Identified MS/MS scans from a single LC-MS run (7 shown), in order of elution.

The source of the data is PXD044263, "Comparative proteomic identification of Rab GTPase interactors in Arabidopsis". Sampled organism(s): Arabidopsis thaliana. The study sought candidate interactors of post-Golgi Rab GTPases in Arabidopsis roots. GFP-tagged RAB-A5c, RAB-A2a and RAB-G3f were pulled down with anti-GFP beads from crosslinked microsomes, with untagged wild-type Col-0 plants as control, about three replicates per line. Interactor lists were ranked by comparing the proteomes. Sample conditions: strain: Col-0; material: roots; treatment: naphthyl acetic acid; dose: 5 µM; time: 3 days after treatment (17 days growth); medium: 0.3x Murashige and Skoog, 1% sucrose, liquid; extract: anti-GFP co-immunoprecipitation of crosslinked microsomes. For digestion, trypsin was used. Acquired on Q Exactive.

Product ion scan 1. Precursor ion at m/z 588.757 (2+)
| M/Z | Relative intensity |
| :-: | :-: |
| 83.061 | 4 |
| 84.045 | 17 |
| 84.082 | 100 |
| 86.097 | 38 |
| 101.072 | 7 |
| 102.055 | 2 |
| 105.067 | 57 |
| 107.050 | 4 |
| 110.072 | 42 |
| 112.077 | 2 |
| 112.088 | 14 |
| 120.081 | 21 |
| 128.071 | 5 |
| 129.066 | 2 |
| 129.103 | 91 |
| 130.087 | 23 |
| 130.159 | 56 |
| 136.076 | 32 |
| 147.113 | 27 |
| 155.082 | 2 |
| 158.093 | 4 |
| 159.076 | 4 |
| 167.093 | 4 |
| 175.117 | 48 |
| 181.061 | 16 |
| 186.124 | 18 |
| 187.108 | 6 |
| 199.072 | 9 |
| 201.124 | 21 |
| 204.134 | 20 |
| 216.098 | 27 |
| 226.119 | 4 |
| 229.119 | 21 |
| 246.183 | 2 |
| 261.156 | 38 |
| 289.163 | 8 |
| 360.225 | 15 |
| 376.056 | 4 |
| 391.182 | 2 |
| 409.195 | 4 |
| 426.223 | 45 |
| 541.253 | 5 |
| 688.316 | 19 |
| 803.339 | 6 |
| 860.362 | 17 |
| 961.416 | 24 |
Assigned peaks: 175.117 is y1+ +R; 289.163 is y2+ +N; 426.223 is y3+ +H; 541.253 is y4+ +D; 688.316 is y5+ +F; 803.339 is y6+ +D; 860.362 is y7+ +G; 961.416 is y8+ +T; 216.098 is b2+ +SQ; 158.093 is y1-NH3+; 409.195 is y3-NH3+; 199.072 is b2-NH3+; 84.045 is immonium Q-NH3; 101.072 is immonium Q; 110.072 is immonium H; 112.088 is immonium R-NH3; 120.081 is immonium F
Candidate: SQTGDFDHNR
Assignment confidence: secure, 99%
Competing matches: none found

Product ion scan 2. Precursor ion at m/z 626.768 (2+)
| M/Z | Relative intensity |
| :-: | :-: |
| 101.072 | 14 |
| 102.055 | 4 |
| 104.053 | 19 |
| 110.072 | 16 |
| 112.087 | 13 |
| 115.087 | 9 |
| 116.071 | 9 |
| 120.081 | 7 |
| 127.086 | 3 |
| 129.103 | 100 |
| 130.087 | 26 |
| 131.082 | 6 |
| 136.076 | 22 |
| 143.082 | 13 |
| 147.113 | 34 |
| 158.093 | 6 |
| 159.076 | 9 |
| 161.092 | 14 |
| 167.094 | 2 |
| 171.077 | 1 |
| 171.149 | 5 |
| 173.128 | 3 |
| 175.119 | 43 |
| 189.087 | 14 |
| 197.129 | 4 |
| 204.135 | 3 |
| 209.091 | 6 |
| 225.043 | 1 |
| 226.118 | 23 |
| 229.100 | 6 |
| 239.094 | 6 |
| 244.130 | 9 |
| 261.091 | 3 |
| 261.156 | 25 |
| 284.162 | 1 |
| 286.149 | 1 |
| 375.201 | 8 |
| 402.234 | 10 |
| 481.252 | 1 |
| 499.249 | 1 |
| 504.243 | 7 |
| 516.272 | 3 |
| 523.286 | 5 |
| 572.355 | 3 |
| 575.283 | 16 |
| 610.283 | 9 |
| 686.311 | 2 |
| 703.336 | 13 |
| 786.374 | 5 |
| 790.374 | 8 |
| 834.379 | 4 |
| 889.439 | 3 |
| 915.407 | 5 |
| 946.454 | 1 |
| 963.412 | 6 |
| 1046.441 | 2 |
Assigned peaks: 175.119 is y1+ +R; 375.201 is y3+ +AE; 504.243 is y4+ +E; 575.283 is y5+ +A; 703.336 is y6+ +Q; 834.379 is y7+ +M; 963.412 is y8+ +E; 143.082 is b2+ +AA; 158.093 is y1-NH3+; 286.149 is y2-H2O+; 686.311 is y6-NH3+; 226.118 is b3-CH4SO+; 115.087 is a2+; 101.072 is immonium Q; 102.055 is immonium E; 104.053 is immonium M; 112.087 is immonium R-NH3
Candidate: AAM(+15.99)EMQAEAER
Assignment confidence: secure, 98%
Competing matches: none found

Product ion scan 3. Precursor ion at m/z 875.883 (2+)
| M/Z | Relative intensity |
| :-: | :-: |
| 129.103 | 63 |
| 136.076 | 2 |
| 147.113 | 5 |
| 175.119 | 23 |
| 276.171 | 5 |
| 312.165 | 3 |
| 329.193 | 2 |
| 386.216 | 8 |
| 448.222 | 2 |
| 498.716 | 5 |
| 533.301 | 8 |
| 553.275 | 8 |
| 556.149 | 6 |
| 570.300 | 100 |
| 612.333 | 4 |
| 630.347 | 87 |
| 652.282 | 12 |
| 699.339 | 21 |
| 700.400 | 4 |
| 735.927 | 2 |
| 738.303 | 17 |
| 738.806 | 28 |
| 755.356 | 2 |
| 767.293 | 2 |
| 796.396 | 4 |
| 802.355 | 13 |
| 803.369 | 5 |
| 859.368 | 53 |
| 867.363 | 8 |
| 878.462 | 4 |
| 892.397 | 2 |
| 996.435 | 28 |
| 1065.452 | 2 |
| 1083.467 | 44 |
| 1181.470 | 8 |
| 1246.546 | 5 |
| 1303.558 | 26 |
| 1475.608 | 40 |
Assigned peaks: 175.119 is y1+ +R; 329.193 is y3+ +PG; 386.216 is y4+ +G; 570.300 is y6+ +PS; 699.339 is y7+ +E; 859.368 is y8+ +C(+57.02); 996.435 is y9+ +H; 498.716 is y9++; 1083.467 is y10+ +S; 1246.546 is y11+ +Y; 1303.558 is y12+ +G; 652.282 is y12++; 1475.608 is y14+ +GD; 738.303 is y14++; 802.355 is y15++ +K; 276.171 is b2+ +FK; 448.222 is b4+ +GD; 892.397 is b8+; 1181.470 is b10+ +C(+57.02)E; 312.165 is y3-NH3+; 553.275 is y6-NH3+; 1065.452 is y10-H2O+; 867.363 is precursor-NH3++; 136.076 is immonium Y; 738.806 is y14++ M+1
Candidate: FKGDGYSHC(+57.02)EPSGPGR
Assignment confidence: secure, 99%
Competing matches: none found

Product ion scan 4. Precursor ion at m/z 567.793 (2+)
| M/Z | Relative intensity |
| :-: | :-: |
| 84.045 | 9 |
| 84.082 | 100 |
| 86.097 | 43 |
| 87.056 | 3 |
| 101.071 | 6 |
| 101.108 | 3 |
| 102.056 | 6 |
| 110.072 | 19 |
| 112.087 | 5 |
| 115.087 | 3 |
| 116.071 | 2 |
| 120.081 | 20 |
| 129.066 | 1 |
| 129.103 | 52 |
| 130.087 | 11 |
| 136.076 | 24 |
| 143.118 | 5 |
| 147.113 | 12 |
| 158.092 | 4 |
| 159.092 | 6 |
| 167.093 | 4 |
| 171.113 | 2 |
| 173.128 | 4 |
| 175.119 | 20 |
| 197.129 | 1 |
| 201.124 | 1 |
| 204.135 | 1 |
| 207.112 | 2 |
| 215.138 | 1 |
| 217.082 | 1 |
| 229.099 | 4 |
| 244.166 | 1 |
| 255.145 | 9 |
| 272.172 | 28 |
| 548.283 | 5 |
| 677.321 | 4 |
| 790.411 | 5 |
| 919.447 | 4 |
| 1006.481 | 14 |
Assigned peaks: 175.119 is y1+ +R; 272.172 is y2+ +P; 548.283 is y4+ +FE; 677.321 is y5+ +E; 790.411 is y6+ +L; 919.447 is y7+ +E; 1006.481 is y8+ +S; 158.092 is y1-NH3+; 255.145 is y2-NH3+; 101.108 is a1+; 84.045 is immonium E-H2O; 84.082 is immonium K-NH3; 86.097 is immonium L/I; 102.056 is immonium E; 112.087 is immonium R-NH3; 120.081 is immonium F
Candidate: KSELEFEPR
Assignment confidence: secure, 99%
Competing matches: none found

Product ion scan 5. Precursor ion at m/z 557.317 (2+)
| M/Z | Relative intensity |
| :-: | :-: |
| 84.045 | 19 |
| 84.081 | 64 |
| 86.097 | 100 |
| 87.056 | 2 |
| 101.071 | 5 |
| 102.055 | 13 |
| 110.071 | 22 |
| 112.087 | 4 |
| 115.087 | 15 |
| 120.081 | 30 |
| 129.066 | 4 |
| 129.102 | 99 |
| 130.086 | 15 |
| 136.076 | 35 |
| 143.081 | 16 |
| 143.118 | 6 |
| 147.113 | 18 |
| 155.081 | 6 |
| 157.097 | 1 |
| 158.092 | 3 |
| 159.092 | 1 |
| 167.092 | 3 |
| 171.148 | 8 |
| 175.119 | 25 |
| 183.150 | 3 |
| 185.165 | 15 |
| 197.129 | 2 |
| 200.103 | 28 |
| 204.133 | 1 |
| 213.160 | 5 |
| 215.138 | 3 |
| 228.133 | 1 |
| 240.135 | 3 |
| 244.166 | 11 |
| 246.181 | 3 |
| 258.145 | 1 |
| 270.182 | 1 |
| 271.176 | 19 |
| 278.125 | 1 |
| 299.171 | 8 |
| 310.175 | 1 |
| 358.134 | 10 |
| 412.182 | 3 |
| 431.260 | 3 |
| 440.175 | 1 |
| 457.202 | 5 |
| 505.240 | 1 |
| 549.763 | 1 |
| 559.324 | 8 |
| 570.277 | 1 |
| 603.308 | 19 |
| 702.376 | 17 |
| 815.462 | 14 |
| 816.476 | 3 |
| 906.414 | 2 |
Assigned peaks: 147.113 is y1+ +K; 246.181 is y2+ +V; 431.260 is y4+ +NA; 603.308 is y6+ +GD; 702.376 is y7+ +V; 815.462 is y8+ +L; 143.081 is b2+ +AA; 200.103 is b3+ +G; 299.171 is b4+ +V; 129.102 is y1-H2O+; 130.086 is y1-NH3+; 115.087 is a2+; 271.176 is a4+; 228.133 is internal AGV; 270.182 is internal GVL; 358.134 is internal GDNA; 84.081 is immonium K-NH3; 86.097 is immonium L/I; 87.056 is immonium N
Candidate: AAGVLVGDNAVK
Assignment confidence: secure, 99%
Competing matches: none found

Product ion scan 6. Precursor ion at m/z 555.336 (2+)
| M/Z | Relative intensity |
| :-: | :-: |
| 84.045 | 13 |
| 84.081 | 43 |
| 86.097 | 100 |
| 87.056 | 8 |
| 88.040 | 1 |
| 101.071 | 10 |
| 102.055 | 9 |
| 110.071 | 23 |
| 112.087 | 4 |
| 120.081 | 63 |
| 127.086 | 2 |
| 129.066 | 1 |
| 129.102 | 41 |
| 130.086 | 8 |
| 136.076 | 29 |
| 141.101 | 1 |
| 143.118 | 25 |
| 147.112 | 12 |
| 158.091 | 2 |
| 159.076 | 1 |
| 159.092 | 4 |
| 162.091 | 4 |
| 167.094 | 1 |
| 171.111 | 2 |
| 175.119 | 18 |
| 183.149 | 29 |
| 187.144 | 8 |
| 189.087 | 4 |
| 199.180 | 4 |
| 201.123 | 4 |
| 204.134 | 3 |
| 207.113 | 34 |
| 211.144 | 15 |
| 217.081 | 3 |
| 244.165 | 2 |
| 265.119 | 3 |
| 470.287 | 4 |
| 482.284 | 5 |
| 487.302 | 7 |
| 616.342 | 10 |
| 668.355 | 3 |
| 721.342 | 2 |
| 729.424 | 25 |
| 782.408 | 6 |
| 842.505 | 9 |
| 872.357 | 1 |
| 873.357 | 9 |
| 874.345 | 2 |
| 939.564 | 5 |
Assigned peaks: 147.112 is y1+ +K; 244.165 is y2+ +P; 487.302 is y4+ +SR; 616.342 is y5+ +E; 729.424 is y6+ +L; 842.505 is y7+ +L; 939.564 is y8+ +P; 470.287 is y8++; 171.111 is b2+ +GI; 482.284 is b9++; 129.102 is y1-H2O+; 130.086 is y1-NH3+; 143.118 is a2+; 84.045 is immonium E-H2O; 84.081 is immonium K-NH3; 86.097 is immonium L/I; 102.055 is immonium E; 112.087 is immonium R-NH3
Candidate: GIPLLESRPK
Assignment confidence: secure, 99%
Competing matches: none found

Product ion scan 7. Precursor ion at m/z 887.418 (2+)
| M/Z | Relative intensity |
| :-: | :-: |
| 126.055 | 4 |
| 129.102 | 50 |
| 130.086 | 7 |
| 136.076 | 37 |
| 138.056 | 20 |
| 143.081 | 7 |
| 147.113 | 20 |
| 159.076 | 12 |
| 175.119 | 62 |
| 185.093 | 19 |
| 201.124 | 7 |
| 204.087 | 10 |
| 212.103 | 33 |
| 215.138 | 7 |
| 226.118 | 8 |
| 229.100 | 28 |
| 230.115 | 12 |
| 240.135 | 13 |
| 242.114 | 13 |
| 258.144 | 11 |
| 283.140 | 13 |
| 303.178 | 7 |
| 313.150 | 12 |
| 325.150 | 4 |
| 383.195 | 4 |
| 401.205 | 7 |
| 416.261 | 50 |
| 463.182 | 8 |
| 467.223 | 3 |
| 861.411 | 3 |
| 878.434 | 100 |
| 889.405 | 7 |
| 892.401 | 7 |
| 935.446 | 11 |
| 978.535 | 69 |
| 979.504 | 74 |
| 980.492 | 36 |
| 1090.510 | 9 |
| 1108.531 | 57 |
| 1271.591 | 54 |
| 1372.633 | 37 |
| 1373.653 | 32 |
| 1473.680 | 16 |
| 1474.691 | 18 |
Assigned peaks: 175.119 is y1+ +R; 303.178 is y2+ +Q; 416.261 is y3+ +L; 878.434 is y7+; 1108.531 is y9+ +ET; 1271.591 is y10+ +Y; 1372.633 is y11+ +T; 1473.680 is y12+ +T; 143.081 is b2+ +AA; 230.115 is b3+ +S; 861.411 is y7-NH3+; 1090.510 is y9-H2O+; 212.103 is b3-H2O+; 283.140 is b4-H2O+; 159.076 is internal AS; 185.093 is internal PS; 463.182 is internal PSYD; 136.076 is immonium Y; 1474.691 is y12+ M+1
Candidate: AASATTYETPSYDLQR
Assignment confidence: secure, 99%
Competing matches: none found